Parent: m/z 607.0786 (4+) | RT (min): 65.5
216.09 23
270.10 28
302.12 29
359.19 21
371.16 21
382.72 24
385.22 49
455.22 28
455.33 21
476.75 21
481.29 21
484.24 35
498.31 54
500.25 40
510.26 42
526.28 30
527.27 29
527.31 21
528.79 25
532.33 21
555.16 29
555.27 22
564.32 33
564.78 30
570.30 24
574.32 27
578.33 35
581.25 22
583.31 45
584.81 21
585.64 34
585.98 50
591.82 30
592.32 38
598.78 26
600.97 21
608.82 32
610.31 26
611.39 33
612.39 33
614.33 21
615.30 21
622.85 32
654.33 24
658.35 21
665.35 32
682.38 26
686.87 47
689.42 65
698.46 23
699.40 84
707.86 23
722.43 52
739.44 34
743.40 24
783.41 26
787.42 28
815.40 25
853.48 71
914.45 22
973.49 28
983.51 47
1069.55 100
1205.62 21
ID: KVKVEDPGDTLFLEDQLIHTK
Posterior probability: 99%
Modifications: none; Chemical formula: C109H177N27O35; Calculated mass: 2424.2900 Da; Cleavages seen: 11 of 20; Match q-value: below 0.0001; Source protein: DNA-directed RNA polymerase subunit beta' (rpoC, A5FIJ4); Position in protein: 1269-1289; Organism: Flavobacterium johnsoniae; Measured neutral mass: 2424.285 Da; Order not shown by the fragments: K1-V4, E5-D6, P7-G8, D9-T10, E14-D15, H19-K21
Annotated peaks: 1069.55 [b10] | 699.40 [b6] | 853.48 [b8] | 498.31 [y4] | 722.43 [y6-17] | 385.22 [y3] | 983.51 [y8] | 583.31 [b11-17^2] | 592.32 [b11^2 isotope] | 484.24 [internal PGDTL] | 739.44 [y6] | 611.39 [y5] | 665.35 [b12^2] | 526.28 [b10-18^2] | 591.82 [b11^2] | 682.38 [b6-17] | 371.16 [internal PGDT] | 455.33 [b4]

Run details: The sample was prepared from Flavobacterium johnsoniae. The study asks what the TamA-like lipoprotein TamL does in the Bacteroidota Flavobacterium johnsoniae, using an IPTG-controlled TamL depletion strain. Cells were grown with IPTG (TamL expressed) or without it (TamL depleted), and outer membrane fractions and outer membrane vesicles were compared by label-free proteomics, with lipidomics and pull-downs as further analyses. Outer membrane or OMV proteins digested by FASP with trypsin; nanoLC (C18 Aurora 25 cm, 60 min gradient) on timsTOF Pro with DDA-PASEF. Sample conditions: medium: CYE medium. The peptides come from proteins digested with trypsin. The peptides were measured on timsTOF Pro.